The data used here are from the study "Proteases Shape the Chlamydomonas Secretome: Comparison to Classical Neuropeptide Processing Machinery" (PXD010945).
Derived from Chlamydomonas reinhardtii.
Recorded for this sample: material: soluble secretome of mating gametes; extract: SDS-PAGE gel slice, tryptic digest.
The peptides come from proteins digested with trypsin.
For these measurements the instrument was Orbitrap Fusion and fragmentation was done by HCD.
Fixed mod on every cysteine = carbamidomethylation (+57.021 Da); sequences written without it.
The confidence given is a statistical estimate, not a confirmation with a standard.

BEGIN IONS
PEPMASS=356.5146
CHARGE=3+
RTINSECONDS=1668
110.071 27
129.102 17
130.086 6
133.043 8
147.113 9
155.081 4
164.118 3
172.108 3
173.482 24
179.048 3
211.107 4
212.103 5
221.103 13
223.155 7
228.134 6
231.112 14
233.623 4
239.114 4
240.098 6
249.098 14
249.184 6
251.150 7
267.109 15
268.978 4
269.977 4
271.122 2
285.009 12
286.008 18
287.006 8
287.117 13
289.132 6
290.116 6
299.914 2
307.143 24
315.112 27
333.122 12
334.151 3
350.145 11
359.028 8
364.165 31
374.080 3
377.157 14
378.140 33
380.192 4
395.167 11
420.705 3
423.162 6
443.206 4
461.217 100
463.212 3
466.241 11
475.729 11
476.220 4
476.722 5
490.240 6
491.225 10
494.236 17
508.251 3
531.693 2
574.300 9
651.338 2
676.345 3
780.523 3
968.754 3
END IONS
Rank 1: VQEHIPGCK, 99%
Modifications: only the fixed ones | Backbone bonds with an ion: 6 of 8 | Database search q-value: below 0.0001 | Order taken from the database: V1-Q2, E3-H4
What each peak is:
y1: 147.113
y2: 307.143
y3: 364.165
y4: 461.217
y4 2+: 231.112
y5: 574.300
y7 2+: 420.705
b2: 228.134
b4: 494.236
y1-H2O: 129.102
y1-NH3: 130.086
y2-H2O: 289.132
y2-NH3: 290.116
y4-H2O: 443.206
y8-H2O 2+: 475.729
b2-NH3: 211.107
b4-H2O: 476.220
a4: 466.241
internal PG: 155.081
internal HI-CO: 223.155
internal EH-CO: 239.114
internal EH-H2O: 249.098
internal HI: 251.150
internal EH: 267.109
internal PGC: 315.112
internal QEH-H2O: 377.157
internal EHI: 380.192
internal QEH: 395.167
internal QEHI: 508.251
H immonium: 110.071
C(cam) immonium: 133.043